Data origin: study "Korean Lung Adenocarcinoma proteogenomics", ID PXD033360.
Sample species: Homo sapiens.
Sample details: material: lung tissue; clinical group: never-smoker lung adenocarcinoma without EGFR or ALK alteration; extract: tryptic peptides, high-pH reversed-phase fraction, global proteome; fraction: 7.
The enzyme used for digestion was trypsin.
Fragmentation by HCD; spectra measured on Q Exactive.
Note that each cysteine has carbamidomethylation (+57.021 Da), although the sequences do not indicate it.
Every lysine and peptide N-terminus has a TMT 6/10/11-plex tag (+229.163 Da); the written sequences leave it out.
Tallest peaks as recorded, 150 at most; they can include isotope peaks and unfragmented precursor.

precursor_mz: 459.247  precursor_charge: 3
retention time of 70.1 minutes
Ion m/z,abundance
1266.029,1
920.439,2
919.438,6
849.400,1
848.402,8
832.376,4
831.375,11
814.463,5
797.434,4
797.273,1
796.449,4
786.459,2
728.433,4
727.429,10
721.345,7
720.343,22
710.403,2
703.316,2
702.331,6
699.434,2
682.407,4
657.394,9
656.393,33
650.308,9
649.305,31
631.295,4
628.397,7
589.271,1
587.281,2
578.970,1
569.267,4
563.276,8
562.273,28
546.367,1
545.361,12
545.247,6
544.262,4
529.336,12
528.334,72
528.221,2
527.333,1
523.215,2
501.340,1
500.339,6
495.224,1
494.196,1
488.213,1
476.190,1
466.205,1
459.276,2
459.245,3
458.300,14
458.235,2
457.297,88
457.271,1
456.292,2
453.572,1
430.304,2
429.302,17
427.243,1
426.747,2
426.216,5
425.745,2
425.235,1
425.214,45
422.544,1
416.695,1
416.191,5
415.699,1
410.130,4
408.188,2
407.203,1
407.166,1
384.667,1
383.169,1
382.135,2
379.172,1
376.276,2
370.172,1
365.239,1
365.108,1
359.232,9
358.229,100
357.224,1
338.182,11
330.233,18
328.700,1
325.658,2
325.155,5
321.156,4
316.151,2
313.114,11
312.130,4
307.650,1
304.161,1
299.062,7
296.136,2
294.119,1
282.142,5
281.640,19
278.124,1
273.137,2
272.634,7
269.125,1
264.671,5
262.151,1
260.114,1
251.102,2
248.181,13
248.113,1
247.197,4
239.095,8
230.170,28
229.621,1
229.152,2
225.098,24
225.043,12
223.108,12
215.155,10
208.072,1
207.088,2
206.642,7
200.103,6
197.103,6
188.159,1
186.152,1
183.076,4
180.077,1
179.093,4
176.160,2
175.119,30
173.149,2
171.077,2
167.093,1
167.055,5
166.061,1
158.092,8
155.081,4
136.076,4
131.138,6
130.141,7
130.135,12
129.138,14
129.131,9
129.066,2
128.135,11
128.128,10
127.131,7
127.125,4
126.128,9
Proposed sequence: QVAQASHSYR [secure]
Bond coverage: 9 of 9 | Protein's organism: Homo sapiens | Neutral mass: 1374.719 Da
Fragment annotation: 358.229 = b1 | 457.297 = b2 | 528.334 = b3 | 425.214 = y3 | 656.393 = b4 | 649.305 = y5 | 175.119 = y1 | 230.170 = intact tag | 562.273 = y4 | 225.098 = internal SH | 720.343 = y6 | 281.640 = y4^2 | 330.233 = a1 | 429.302 = a2 | 458.300 = b2 iso1 | 129.138 = reporter ion | 223.108 = internal SY-28 | 529.336 = b3 iso1 | 130.135 = reporter ion | 338.182 = y2 | 128.135 = reporter ion | 831.375 = y7-17 | 128.128 = reporter ion | 727.429 = b5 | 129.131 = reporter ion | 657.394 = b4 iso1 | 359.232 = b1 iso1 | 126.128 = reporter ion | 650.308 = y5 iso1 | 158.092 = y1-17 | 563.276 = y4 iso1 | 848.402 = y7 | 272.634 = y4-18^2 | 628.397 = a4 | 127.131 = reporter ion | 130.141 = reporter ion | 721.345 = y6 iso1 | 197.103 = internal SH-28 | 702.331 = y6-18 | 200.103 = internal AQ | 545.247 = y4-17 | 500.339 = a3 | 131.138 = reporter ion | 919.438 = y8 | 282.142 = y4^2 iso1 | 416.191 = y7-17^2 | 325.155 = y5^2 | 426.216 = y3 iso1 | 814.463 = b6 | 832.376 = y7-17 iso1 | 796.449 = b6-18 | 312.130 = internal SHS | 136.076 = Imm-Y | 544.262 = y4-18 | 631.295 = y5-18 | 127.125 = reporter ion | 321.156 = y2-17 | 728.433 = b5 iso1 | 797.434 = b6-17 | 459.245 = p^3 | 408.188 = y3-17 | 251.102 = internal SY | 316.151 = y5-18^2 | 710.403 = b5-17 | 920.439 = y8 iso1 | 207.088 = internal SH-18 | 703.316 = y6-17 | 699.434 = a5 | 325.658 = y5^2 iso1 | 430.304 = a2 iso1 | 296.136 = internal ASH | 273.137 = y4-18^2 iso1 | 849.400 = y7 iso1 | 383.169 = internal ASHS | 407.203 = y3-18 | 453.572 = p-17^3 | 278.124 = internal ASH-18 | 501.340 = a3 iso1 | 415.699 = y7-18^2 | 416.695 = y7-17^2 iso1 | 294.119 = internal SHS-18